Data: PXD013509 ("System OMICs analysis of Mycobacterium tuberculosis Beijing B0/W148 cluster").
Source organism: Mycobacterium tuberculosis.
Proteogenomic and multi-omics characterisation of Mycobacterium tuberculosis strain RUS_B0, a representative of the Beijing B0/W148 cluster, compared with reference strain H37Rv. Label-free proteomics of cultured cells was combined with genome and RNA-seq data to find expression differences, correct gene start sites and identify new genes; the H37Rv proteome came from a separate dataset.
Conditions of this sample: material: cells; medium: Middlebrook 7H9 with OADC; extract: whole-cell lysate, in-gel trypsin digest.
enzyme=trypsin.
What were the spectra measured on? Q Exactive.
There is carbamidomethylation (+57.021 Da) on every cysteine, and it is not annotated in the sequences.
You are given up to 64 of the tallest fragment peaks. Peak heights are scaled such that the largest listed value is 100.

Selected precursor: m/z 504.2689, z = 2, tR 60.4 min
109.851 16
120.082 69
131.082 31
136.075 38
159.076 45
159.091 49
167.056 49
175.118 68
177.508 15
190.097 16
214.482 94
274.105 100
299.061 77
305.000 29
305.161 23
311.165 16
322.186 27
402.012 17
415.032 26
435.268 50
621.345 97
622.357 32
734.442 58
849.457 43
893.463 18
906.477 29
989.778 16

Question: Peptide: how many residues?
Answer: Residue count: 8.

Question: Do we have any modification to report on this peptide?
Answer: Modifications to report: none.

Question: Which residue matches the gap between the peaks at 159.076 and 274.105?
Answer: Gap 115.029: aspartate (D), residue mass 115.027.

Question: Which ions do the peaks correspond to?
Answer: y1 175.118; y2 322.186; y3 435.268; y4 621.345; y6 849.457; y7 906.477; b2 159.076; b3 274.105; y2-NH3 305.161; a2 131.082; imm(F) 120.082; imm(W) 159.091

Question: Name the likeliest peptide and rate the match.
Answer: TGDLWLFR
Confidence in the match: near certain, 99%
Alternatives: nothing close

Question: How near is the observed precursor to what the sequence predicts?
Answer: Theoretical m/z 504.2691; mass error -0.4 ppm.